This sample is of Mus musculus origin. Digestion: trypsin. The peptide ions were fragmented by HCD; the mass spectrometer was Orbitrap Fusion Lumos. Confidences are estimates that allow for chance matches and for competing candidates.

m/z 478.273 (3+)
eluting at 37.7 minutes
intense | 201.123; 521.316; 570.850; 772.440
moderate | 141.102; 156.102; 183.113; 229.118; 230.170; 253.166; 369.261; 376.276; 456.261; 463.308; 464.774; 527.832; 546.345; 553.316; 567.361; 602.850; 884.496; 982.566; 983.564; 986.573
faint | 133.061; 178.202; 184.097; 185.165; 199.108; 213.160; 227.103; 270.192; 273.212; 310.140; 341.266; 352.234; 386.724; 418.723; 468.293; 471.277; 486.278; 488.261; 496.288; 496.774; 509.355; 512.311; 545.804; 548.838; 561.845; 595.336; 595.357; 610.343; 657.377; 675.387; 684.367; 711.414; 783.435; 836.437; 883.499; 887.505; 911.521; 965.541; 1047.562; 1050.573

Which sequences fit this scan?
DIVLRPEM(ox)SK(tmt), probability 99%

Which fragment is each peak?
201.123 a2
229.118 b2
230.170 cleaved tag
369.261 int(VLR)
376.276 y1
386.724 y5-CH4SO 2+
418.723 y5 2+
463.308 y2
464.774 y6-CH4SO 2+
488.261 y6-NH3 2+
496.288 int(LRPE)
496.774 y6 2+
521.316 y7-CH4SO 2+
546.345 y3-CH4SO
553.316 y7 2+
570.850 y8-CH4SO 2+
602.850 y8 2+
610.343 y3
675.387 y4-CH4SO
772.440 y5-CH4SO
836.437 y5

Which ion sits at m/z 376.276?
That's y1 at m/z 376.276, in other words the last residue (K), charge 1+.

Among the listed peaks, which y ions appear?
y1, y2, y3, y5, y6, y7 and y8.